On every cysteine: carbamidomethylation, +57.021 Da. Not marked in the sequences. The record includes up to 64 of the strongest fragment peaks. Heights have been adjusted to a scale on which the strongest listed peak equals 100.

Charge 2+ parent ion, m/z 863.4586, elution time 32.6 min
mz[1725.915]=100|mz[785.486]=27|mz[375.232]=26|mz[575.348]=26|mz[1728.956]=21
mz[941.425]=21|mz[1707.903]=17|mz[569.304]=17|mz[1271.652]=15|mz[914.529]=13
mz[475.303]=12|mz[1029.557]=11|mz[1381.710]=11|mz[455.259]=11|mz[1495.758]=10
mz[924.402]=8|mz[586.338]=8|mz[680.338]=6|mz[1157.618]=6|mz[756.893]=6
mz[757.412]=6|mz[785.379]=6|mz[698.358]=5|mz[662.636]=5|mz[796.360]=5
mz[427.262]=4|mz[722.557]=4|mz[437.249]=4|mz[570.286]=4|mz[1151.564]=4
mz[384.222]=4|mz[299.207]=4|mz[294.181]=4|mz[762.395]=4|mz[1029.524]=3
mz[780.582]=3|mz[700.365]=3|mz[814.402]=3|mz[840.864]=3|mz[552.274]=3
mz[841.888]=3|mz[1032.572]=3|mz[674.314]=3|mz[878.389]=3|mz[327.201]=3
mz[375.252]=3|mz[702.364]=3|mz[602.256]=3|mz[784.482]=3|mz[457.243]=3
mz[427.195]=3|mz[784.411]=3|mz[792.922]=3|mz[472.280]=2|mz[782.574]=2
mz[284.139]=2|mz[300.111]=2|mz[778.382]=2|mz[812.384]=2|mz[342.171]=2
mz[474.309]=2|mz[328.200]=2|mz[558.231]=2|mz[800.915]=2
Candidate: AAALQNQDEPITVSIR
Estimated probability: 99%
Molecular formula: C73H124N22O26; Calculated monoisotopic mass: 1724.9057 Da; Intensity explained: 68%; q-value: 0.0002; Protein: TolR protein (tolR, A0A0H3CEM6); Organism: Caulobacter vibrioides; Termini: one end was not made by the enzyme; Order taken from the database: P10-I11, S14-R16
Interpreted peaks: 1725.92 is parent; 785.49 is y7; 375.23 is y3; 575.35 is y5; 941.43 is b9; 569.30 is b6; 1271.65 is y11; 914.53 is y8; 1029.56 is y9; 1381.71 is y12-H2O; 455.26 is b5; 1495.76 is y13-NH3; 924.40 is b9-NH3; 680.34 is b7-NH3; 1157.62 is y10; 756.89 is y13 2+; 427.26 is a5; 437.25 is b5-H2O; 1151.56 is b11; 384.22 is int. AALQ; 299.21 is a4; 700.37 is y12 2+; 552.27 is b6-NH3; 327.20 is b4; 812.38 is b8; 474.31 is y4

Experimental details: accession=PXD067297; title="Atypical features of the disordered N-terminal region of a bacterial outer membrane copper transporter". The origin of the sample is Caulobacter vibrioides NA1000. Recorded for this sample: strain: NA1000; medium: PYE. The proteins had been digested by trypsin. Spectra were acquired on timsTOF Pro.